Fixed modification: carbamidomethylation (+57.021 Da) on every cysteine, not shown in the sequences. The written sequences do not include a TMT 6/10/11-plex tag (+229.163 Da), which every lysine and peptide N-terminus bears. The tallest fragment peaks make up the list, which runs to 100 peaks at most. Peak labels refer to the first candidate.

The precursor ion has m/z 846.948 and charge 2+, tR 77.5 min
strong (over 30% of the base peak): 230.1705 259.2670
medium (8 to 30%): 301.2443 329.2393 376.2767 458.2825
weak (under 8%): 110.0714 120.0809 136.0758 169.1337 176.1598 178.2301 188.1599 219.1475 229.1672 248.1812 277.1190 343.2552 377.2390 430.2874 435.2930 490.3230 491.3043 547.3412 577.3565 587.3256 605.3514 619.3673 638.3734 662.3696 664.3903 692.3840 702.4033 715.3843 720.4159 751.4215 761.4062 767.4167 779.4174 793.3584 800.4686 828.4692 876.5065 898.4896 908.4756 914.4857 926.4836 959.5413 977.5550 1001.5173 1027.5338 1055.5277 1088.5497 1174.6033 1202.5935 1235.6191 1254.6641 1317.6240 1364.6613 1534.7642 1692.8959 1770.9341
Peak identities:
- 376.2767: y1
- 491.3043: y2
- 638.3734: y3
- 767.4167: y4
- 914.4857: y5
- 1001.5173: y6
- 1088.5497: y7
- 1235.6191: y8
- 1364.6613: y9
- 329.2393: b1
- 458.2825: b2
- 605.3514: b3
- 692.3840: b4
- 779.4174: b5
- 926.4836: b6
- 1055.5277: b7
- 1202.5935: b8
- 1317.6240: b9
- 761.4062: b5-H2O
- 908.4756: b6-H2O
- 301.2443: a1
- 430.2874: a2
- 577.3565: a3
- 664.3903: a4
- 751.4215: a5
- 898.4896: a6
- 1027.5338: a7
- 1174.6033: a8
- 1692.8959: p
- 120.0809: imm(F)
- 230.1705: whole tag
Possible identities:
  VEFSSFEFN[Deamidated]K: 99%
PTMs: deamidation on N9 | Formula: C74[13C]8H119N13[15N]2O23 | Intensity explained: 50% | Neutral mass: 1691.881 Da | Order not fixed by the main ion series: none

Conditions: The sample analysed here came from Bacillus subtilis PY79. Sample conditions: strain: PY79; material: mature spores; extract: high pH reversed-phase peptide fraction; fraction: 4. The protease used was trypsin. Measurements were performed with Orbitrap Fusion as the instrument.